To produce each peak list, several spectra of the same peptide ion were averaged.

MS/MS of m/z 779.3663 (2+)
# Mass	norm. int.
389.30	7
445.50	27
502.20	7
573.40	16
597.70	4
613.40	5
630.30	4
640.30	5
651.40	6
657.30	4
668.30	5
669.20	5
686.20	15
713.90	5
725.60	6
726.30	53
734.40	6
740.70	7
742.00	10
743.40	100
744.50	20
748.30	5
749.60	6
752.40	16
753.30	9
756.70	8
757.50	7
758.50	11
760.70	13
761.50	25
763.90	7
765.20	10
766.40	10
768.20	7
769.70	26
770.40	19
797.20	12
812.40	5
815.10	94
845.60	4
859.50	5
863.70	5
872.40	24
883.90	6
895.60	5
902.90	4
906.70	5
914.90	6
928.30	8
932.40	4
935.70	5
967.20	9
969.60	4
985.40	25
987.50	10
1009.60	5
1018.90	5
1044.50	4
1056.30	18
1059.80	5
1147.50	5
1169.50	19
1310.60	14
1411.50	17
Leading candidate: FLQLAGIEDC[+57.0215]YTQ
Posterior probability: 0.99
Calculated mass: 1556.7181 Da
Share of listed intensity explained: 61%
Source protein: Small ribosomal subunit protein uS5 (rps2, O74892)
Location: 186-198
Protein's organism: Schizosaccharomyces pombe
Residues the ladder does not order: F1-Q3
Peak annotations: 389.30 (b3), 502.20 (b4), 573.40 (b5), 613.40 (b6-NH3), 630.30 (b6), 669.20 (y5-NH3), 686.20 (y5), 726.30 (b7-NH3), 743.40 (b7), 744.50 (b7 13C), 770.40 (precursor-H2O^2+), 797.20 (y6-H2O), 815.10 (y6), 872.40 (b8), 928.30 (y7), 969.60 (b9-H2O), 985.40 (y8), 987.50 (b9), 1056.30 (y9), 1147.50 (b10), 1169.50 (y10), 1310.60 (b11), 1411.50 (b12)

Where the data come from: Sample from Schizosaccharomyces pombe. Fragmentation was carried out by CID. Fragment masses are of low resolution, good to about 0.5 m/z.